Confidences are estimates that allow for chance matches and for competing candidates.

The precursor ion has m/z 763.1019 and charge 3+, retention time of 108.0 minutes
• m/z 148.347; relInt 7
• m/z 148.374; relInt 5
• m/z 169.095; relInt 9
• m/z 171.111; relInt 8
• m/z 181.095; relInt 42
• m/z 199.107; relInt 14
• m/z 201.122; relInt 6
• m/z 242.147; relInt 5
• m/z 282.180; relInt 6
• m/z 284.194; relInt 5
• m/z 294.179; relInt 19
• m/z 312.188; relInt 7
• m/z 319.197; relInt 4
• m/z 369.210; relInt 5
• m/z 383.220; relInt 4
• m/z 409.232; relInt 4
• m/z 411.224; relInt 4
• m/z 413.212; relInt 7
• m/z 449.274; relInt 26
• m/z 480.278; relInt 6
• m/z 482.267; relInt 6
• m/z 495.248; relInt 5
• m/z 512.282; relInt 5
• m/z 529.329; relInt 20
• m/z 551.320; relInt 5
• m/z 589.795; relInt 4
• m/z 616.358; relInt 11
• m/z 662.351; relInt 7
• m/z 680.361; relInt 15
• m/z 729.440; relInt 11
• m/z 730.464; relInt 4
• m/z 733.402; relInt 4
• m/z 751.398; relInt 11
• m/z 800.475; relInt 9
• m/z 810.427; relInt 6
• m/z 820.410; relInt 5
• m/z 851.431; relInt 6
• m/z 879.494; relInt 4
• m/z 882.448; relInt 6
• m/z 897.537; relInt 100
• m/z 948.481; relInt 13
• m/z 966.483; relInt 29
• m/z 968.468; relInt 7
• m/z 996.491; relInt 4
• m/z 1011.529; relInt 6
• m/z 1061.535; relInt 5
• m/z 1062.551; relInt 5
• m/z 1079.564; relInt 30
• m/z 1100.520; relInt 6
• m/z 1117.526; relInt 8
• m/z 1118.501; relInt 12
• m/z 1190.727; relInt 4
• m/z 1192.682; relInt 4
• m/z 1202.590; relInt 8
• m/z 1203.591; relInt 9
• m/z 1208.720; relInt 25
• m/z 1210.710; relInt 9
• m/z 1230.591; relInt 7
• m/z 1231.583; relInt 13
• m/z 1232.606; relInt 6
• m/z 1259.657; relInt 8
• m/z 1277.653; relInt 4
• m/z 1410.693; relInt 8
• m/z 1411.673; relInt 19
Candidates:
1. APTPLAEASQIPTIPALSPLTAK (99%)
Mods: none; Chemical formula: C104H175N25O32; Monoisotopic mass: 2286.2835 Da; Error: +0.2 ppm; Share of listed intensity explained: 70%; Backbone bonds with an ion: 14 of 22; Observed mass: 2286.284 Da
Peaks accounted for:
• m/z 148.347; relInt 7; annotation unknown
• m/z 148.374; relInt 5; annotation unknown
• m/z 169.095; relInt 9; annotation b2
• m/z 171.111; relInt 8; annotation PT-CO internal
• m/z 181.095; relInt 42; annotation PT-H2O internal
• m/z 199.107; relInt 14; annotation PT internal
• m/z 201.122; relInt 6; annotation y2-NH3
• m/z 242.147; relInt 5; annotation a3
• m/z 282.180; relInt 6; annotation PLA internal
• m/z 284.194; relInt 5; annotation unknown
• m/z 294.179; relInt 19; annotation TPL-H2O internal
• m/z 312.188; relInt 7; annotation TPL internal
• m/z 319.197; relInt 4; annotation y3
• m/z 369.210; relInt 5; annotation PALS internal
• m/z 383.220; relInt 4; annotation unknown
• m/z 409.232; relInt 4; annotation unknown
• m/z 411.224; relInt 4; annotation PLAE internal
• m/z 413.212; relInt 7; annotation unknown
• m/z 449.274; relInt 26; annotation y9++
• m/z 480.278; relInt 6; annotation b5
• m/z 482.267; relInt 6; annotation unknown
• m/z 495.248; relInt 5; annotation unknown
• m/z 512.282; relInt 5; annotation unknown
• m/z 529.329; relInt 20; annotation y5
• m/z 551.320; relInt 5; annotation b6
• m/z 589.795; relInt 4; annotation unknown
• m/z 616.358; relInt 11; annotation y6
• m/z 662.351; relInt 7; annotation b7-H2O
• m/z 680.361; relInt 15; annotation b7
• m/z 729.440; relInt 11; annotation y7
• m/z 730.464; relInt 4; annotation unknown
• m/z 733.402; relInt 4; annotation b8-H2O
• m/z 751.398; relInt 11; annotation b8
• m/z 800.475; relInt 9; annotation y8
• m/z 810.427; relInt 6; annotation unknown
• m/z 820.410; relInt 5; annotation b9-H2O
• m/z 851.431; relInt 6; annotation unknown
• m/z 879.494; relInt 4; annotation unknown
• m/z 882.448; relInt 6; annotation unknown
• m/z 897.537; relInt 100; annotation y9
• m/z 948.481; relInt 13; annotation b10-H2O
• m/z 966.483; relInt 29; annotation b10
• m/z 968.468; relInt 7; annotation unknown
• m/z 996.491; relInt 4; annotation unknown
• m/z 1011.529; relInt 6; annotation unknown
• m/z 1061.535; relInt 5; annotation b11-H2O
• m/z 1062.551; relInt 5; annotation b11-NH3
• m/z 1079.564; relInt 30; annotation b11
• m/z 1100.520; relInt 6; annotation unknown
• m/z 1117.526; relInt 8; annotation unknown
• m/z 1118.501; relInt 12; annotation unknown
• m/z 1190.727; relInt 4; annotation y12-H2O
• m/z 1192.682; relInt 4; annotation unknown
• m/z 1202.590; relInt 8; annotation unknown
• m/z 1203.591; relInt 9; annotation unknown
• m/z 1208.720; relInt 25; annotation y12
• m/z 1210.710; relInt 9; annotation unknown
• m/z 1230.591; relInt 7; annotation unknown
• m/z 1231.583; relInt 13; annotation unknown
• m/z 1232.606; relInt 6; annotation unknown
• m/z 1259.657; relInt 8; annotation b13-H2O
• m/z 1277.653; relInt 4; annotation b13
• m/z 1410.693; relInt 8; annotation unknown
• m/z 1411.673; relInt 19; annotation unknown

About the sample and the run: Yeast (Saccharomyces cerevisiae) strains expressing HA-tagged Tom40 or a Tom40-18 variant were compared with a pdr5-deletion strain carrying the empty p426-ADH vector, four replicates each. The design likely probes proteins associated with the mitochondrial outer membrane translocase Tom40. Recorded for this sample: organism: Saccharomyces cerevisiae. Digestion of the proteins employed trypsin. Fragmented using HCD.